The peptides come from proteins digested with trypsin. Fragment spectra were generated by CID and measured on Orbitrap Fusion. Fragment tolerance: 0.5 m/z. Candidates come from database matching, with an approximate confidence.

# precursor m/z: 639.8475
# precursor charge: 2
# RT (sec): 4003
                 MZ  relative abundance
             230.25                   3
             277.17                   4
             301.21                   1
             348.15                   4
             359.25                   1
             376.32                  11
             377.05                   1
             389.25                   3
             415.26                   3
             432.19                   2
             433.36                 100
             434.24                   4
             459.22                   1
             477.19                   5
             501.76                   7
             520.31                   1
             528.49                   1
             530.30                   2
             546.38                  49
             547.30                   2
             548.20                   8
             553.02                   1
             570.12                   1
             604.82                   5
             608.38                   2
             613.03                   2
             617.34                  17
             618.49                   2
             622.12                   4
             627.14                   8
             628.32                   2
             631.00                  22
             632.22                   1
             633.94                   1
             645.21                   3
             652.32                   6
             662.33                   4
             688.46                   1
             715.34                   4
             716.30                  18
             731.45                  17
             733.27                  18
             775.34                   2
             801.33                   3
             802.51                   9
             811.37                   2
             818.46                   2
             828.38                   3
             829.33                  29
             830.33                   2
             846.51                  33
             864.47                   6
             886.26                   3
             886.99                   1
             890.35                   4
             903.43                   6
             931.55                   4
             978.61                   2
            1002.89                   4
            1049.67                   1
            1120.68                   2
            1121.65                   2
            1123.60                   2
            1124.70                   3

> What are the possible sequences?
1. FEAEANAIGK[TMT6plex]: very high, 99%

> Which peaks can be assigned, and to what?
mz,ion
277.17,b2
348.15,b3
376.32,y1
415.26,y2-H2O
433.36,y2
434.24,y2 iso1
477.19,b4
501.76,y8 2+
546.38,y3
547.30,y3 iso1
548.20,b5
617.34,y4
618.49,y4 iso1
631.00,precursor-H2O 2+
645.21,b6-NH3
662.33,b6
715.34,b7-H2O
716.30,b7-NH3
731.45,y5
733.27,b7
802.51,y6
818.46,a8
828.38,b8-H2O
829.33,b8-NH3
830.33,b8-NH3 iso1
846.51,b8
903.43,b9
931.55,y7

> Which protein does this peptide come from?
Elongation factor 1-alpha (PAPYR_8223, A0ABQ8UB07), residues 42 to 51; it is shared, with other genes numbering 1.